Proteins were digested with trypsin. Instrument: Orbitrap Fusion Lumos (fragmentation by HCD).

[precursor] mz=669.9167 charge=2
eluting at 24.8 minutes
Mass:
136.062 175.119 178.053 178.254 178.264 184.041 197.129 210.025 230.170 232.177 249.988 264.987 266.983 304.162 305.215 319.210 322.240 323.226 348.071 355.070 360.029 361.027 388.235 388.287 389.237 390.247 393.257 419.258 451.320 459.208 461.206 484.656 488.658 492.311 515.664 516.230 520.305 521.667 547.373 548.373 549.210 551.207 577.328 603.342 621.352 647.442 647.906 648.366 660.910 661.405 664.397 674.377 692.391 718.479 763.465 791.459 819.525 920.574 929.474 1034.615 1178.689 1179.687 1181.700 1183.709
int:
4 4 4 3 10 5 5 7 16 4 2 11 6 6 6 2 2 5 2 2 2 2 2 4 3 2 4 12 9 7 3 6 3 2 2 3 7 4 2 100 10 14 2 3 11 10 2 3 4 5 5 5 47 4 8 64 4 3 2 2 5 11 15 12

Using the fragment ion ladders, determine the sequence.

From precursor m/z 669.9167 and charge 2+, the neutral mass comes to 1337.819 Da.

y series (read from the C-terminus; start 19.018, water plus a proton):
y1 451.320: +432.302 = K(+304.21)
y2 548.373: +97.053 = P
y3 647.442: +99.069 = V
y4 718.479: +71.037 = A
y5 819.525: +101.046 = T
y6 920.574: +101.049 = T
The whole peptide (MH+) lies 418.25 above the last y ion, matching N with the terminal +304.21

Here is the b series, read from the N-terminus and starting from a proton (1.007):
b1 419.258: +418.251 = N with the terminal +304.21
b2 520.305: +101.047 = T
b3 621.352: +101.047 = T
b4 692.391: +71.039 = A
b5 791.459: +99.068 = V
The whole peptide (MH+ - H2O) lies 529.36 above the last b ion, matching possibly K(+304.21) + P (order not shown)

This spectrum was matched to [+304.2071]-NTTAVPK[+304.2071], which has a computed mass of 1337.816 Da.

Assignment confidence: firm, 99%
Fragment assignments: 197.129: VP internal, 305.215: tag ion, 419.258: b1, 451.320: y1, 492.311: a2, 520.305: b2, 548.373: y2, 603.342: b3-H2O, 621.352: b3, 647.442: y3, 660.910: precursor-H2O++, 661.405: precursor-NH3++, 664.397: a4, 674.377: b4-H2O, 692.391: b4, 718.479: y4, 763.465: a5, 791.459: b5, 819.525: y5, 920.574: y6